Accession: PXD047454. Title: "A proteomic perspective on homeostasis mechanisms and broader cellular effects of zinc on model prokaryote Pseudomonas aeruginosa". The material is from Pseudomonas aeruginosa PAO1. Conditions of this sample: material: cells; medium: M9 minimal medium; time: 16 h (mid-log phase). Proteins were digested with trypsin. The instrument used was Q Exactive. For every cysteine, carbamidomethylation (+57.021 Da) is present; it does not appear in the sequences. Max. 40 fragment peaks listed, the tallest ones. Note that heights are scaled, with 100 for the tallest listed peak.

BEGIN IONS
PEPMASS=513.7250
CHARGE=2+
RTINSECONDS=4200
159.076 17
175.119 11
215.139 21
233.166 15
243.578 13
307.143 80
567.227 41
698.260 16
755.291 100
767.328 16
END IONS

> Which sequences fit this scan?
1. TGLGMMECK, probability 0.99

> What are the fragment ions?
307.14 -> y(2); 567.23 -> y(4); 698.26 -> y(5); 755.29 -> y(6); 159.08 -> b(2)